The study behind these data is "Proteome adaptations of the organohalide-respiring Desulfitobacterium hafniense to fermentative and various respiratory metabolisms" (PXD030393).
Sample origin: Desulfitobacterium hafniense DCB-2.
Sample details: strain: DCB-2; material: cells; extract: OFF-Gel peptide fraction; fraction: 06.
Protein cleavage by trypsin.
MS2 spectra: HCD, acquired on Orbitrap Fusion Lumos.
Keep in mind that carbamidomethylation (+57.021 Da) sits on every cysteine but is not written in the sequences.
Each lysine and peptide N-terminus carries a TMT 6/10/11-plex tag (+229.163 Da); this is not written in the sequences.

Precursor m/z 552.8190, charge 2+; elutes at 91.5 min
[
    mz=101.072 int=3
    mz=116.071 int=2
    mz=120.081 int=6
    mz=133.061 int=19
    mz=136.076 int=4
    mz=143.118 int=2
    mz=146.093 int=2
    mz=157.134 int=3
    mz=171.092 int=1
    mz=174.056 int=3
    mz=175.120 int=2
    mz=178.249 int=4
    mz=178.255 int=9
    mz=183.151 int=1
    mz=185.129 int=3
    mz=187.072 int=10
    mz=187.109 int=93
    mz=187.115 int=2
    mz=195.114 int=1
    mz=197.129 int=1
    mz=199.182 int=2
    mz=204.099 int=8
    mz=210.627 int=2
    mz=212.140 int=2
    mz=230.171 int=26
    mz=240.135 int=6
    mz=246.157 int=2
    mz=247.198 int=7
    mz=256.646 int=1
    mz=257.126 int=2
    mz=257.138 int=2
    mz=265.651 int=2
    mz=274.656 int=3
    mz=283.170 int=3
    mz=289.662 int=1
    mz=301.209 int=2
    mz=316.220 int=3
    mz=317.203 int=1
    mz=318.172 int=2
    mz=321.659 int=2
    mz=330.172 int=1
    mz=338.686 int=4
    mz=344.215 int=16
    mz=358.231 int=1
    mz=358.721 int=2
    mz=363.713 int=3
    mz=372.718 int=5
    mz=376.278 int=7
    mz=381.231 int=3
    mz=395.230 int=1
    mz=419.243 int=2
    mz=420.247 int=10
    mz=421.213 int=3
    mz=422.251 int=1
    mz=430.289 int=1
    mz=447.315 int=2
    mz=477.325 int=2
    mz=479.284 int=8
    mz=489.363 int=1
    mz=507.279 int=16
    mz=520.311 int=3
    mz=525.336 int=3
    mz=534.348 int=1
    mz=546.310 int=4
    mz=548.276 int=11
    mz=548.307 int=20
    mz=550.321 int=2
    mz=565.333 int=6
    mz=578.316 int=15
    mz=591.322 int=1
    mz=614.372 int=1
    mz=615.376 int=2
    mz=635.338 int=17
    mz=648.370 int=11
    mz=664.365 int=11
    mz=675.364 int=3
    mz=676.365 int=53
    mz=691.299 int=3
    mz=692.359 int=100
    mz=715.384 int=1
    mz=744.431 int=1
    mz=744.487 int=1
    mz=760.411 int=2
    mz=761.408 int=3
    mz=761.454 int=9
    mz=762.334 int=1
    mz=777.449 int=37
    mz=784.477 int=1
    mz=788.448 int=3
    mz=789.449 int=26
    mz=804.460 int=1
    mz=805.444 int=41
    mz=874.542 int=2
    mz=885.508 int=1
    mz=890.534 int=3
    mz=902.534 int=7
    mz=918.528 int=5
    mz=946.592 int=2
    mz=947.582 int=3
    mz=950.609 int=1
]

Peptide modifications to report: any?
The answer is no.

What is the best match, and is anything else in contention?
NYAGGIIPA
Certainty: 99%

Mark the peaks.
187.109 y2
344.215 b1
507.279 b2
578.316 b3
635.338 b4
692.359 b5
805.444 b6
918.528 b7
316.220 a1
479.284 a2
550.321 a3
664.365 a5
777.449 a6
890.534 a7
136.076 immonium Y
230.171 whole tag

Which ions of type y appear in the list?
y2.

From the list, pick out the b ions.
b1, b2, b3, b4, b5, b6 and b7.

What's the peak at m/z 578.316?
m/z 578.316 is due to b3, that is, the first 3 residues (NYA), charge 1+.